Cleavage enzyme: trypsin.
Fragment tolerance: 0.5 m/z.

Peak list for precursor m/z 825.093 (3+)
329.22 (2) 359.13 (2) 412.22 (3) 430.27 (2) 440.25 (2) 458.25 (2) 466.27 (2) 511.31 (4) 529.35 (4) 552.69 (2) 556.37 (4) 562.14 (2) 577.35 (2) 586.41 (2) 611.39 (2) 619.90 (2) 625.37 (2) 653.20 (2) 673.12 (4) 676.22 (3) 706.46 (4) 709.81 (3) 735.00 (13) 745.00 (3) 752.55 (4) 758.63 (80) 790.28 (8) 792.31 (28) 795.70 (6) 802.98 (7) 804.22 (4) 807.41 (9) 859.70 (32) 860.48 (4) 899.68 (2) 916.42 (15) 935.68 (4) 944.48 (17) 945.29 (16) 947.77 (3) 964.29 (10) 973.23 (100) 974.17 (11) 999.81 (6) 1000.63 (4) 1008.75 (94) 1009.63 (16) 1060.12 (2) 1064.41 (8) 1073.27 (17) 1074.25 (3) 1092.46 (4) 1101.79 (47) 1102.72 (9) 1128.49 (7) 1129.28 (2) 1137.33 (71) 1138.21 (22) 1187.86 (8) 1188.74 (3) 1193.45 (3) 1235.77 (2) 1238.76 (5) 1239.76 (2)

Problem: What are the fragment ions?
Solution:
y5+: 577.35
y6+ +E: 706.46
y11+: 1238.76
y13++ +HI: 745.00
y15++ +TQ: 859.70
y16++ +I: 916.42
y17++ +G: 944.48
y18++ +G: 973.23
y19++ +A: 1008.75
y20++ +E: 1073.27
y21++ +G: 1101.79
y21+++: 735.00
y22++ +A: 1137.33
y22+++: 758.63
y23++ +T: 1187.86
y23+++: 792.31
b4+: 329.22
b5+ +E: 458.25
b6+ +A: 529.35
y18-H2O++: 964.29
b6-H2O+: 511.31
b8-H2O+: 625.37
y20-H2O++ or y20-NH3++: 1064.41
y11+ M+1: 1239.76

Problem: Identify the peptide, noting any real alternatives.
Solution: VTAGEAGGITQHIGAYQIENDGK(+8)K(+8)
Probability: 99%

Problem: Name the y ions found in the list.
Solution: y5, y6, y11, y13, y15, y16, y17, y18, y19, y20, y21, y22 and y23.

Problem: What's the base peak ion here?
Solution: The signal at m/z 973.23 is annotated y18++: the last 18 residues (GGITQHIGAYQIENDGKK), charge 2+.